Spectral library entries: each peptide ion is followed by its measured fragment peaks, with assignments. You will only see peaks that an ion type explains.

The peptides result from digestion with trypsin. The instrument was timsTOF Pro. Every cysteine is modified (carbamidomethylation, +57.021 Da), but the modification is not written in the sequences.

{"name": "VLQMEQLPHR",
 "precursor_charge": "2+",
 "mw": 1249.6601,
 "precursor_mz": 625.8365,
 "msms": [[213.16, 3, "b2"], [295.15, 6, "y2-NH3"], [341.22, 10, "b3"], [389.15, 4, "internal QME"], [392.20, 5, "y3-NH3"], [409.23, 49, "y3"], [472.26, 4, "b4"], [505.28, 3, "y4-NH3"], [510.76, 12, "y8-H2O^2+"], [511.25, 18, "y8-NH3^2+"], [519.76, 3, "y8^2+"], [520.26, 3, "y8^2+ iso1"], [522.31, 28, "y4"], [617.32, 3, "p-NH3^2+"], [633.34, 2, "y5-NH3"], [650.37, 36, "y5"], [729.36, 4, "b6"], [779.41, 28, "y6"], [893.42, 7, "y7-NH3"], [910.45, 100, "y7"], [1021.49, 29, "y8-NH3"], [1038.51, 83, "y8"], [1151.60, 4, "y9"], [1152.61, 4, "y9 iso1"]]}
Match confidence: almost certain, 99%

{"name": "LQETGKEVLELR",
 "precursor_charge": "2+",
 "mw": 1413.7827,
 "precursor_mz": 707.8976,
 "msms": [[242.15, 1, "b2"], [288.20, 4, "y2"], [371.19, 1, "b3"], [417.24, 1, "y3"], [472.24, 1, "b4"], [530.33, 4, "y4"], [578.32, 1, "y10-H2O^2+"], [578.81, 1, "y10-NH3^2+"], [642.35, 3, "y11-H2O^2+"], [698.89, 2, "p-H2O^2+"], [758.44, 10, "y6"], [886.53, 2, "y7"], [943.55, 5, "y8"], [944.55, 5, "y8 iso1"], [1044.60, 14, "y9"], [1127.58, 3, "b10"], [1156.63, 1, "y10-NH3"], [1173.65, 24, "y10"], [1284.67, 8, "y11-NH3"], [1301.70, 11, "y11"], [1414.78, 100, "p"]]}
Match confidence: almost certain, 99%

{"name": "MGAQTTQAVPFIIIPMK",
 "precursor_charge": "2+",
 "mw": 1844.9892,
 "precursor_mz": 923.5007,
 "msms": [[375.20, 48, "y3"], [388.16, 15, "b4"], [488.29, 18, "y4"], [572.24, 23, "b6-H2O"], [584.38, 12, "internal PFIII"], [601.37, 15, "y5"], [700.30, 11, "b7-H2O"], [718.31, 16, "b7"], [771.34, 27, "b8-H2O"], [789.35, 29, "b8"], [870.41, 8, "b9-H2O"], [888.42, 54, "b9"], [958.57, 93, "y8"], [1057.64, 46, "y9"], [1128.68, 30, "y10"], [1245.62, 10, "b12"], [1256.74, 16, "y11"], [1357.79, 12, "y12"], [1845.99, 100, "p"]]}
Match confidence: almost certain, 99%

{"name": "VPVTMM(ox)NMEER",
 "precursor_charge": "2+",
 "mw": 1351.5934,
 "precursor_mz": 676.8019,
 "msms": [[280.17, 2, "internal PVT-H2O"], [296.19, 2, "b3"], [298.17, 7, "internal PVT"], [304.16, 5, "y2"], [397.24, 5, "b4"], [429.21, 4, "internal PVTM"], [433.20, 8, "y3"], [510.27, 1, "b5-H2O"], [522.16, 1, "internal M(ox)NME"], [528.28, 1, "b5"], [529.21, 4, "y8^2+"], [564.24, 6, "y4"], [576.25, 3, "internal PVTMM(ox)"], [578.74, 3, "y9^2+"], [661.26, 1, "y5-NH3"], [761.32, 13, "y6-CH4SO"], [825.32, 16, "y6"], [892.36, 18, "y7-CH4SO"], [920.39, 2, "b8"], [956.36, 23, "y7"], [993.41, 40, "y8-CH4SO"], [1039.40, 6, "y8-H2O"], [1049.44, 2, "b9"], [1057.40, 59, "y8"], [1092.47, 17, "y9-CH4SO"], [1156.47, 26, "y9"], [1189.53, 29, "y10-CH4SO"], [1235.51, 22, "y10-H2O"], [1253.52, 100, "y10"]]}
Match confidence: almost certain, 99%